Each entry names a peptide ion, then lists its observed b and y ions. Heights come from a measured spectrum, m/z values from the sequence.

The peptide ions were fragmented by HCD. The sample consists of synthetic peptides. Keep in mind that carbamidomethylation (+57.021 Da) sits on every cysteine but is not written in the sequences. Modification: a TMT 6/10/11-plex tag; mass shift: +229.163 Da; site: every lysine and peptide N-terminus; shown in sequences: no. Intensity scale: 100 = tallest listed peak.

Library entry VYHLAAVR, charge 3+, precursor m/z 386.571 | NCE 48
175.1190/41 [y1]
274.1874/3 [y2]
315.1841/2 [b3^2]
329.2386/100 [b1]
345.2245/6 [y3]
416.2616/20 [y4]
492.3019/33 [b2]
529.3456/8 [y5]
629.3608/3 [b3]

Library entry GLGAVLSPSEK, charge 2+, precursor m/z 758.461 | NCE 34
287.1917/35 [b1]
376.2757/59 [y1]
400.2757/39 [b2]
457.2972/31 [b3]
505.3183/13 [y2]
528.3343/77 [b4]
592.3503/7 [y3]
627.4027/79 [b5]
689.4031/100 [y4]
740.4868/63 [b6]
776.4351/62 [y5]
827.5188/44 [b7]
889.5192/35 [y6]
988.5876/12 [y7]
1011.6036/2 [b9]
1059.6248/5 [y8]
1116.6462/11 [y9]
1140.6462/6 [b10]
1229.7302/2 [y10]

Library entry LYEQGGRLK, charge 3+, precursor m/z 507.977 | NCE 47
343.2543/90 [b1]
376.2757/100 [y1]
380.2556/4 [y5^2]
444.2849/12 [y6^2]
489.3598/53 [y2]
506.3176/58 [b2]
590.3378/11 [y8^2]
635.3602/37 [b3]
759.5038/5 [y5]
763.4188/7 [b4]
820.4402/4 [b5]
877.4617/7 [b6]
887.5624/4 [y6]
1179.6683/3 [y8]

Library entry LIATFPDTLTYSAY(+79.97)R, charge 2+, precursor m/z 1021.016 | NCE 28
175.1190/23 [y1]
343.2543/74 [b1]
418.1486/6 [y2]
456.3383/72 [b2]
527.3754/64 [b3]
576.2178/18 [y4]
628.4232/68 [b4]
739.2811/13 [y5]
775.4915/93 [b5]
840.3287/22 [y6]
953.4128/6 [y7]
987.5712/69 [b7]
1054.4604/75 [y8]
1088.6189/7 [b8]
1169.4874/6 [y9]
1201.7030/13 [b9]
1266.5402/100 [y10]
1302.7506/10 [b10]
1413.6086/28 [y11]
1465.8140/6 [b11]
1514.6562/34 [y12]
1585.6934/38 [y13]
1698.7775/24 [y14]

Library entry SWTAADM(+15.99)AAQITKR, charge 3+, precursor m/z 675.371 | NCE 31
175.1190/3 [y1]
317.2022/3 [b1]
508.8243/1 [y7^2]
582.3420/3 [y8^2]
675.3663/100 [b4]
861.4304/4 [b6]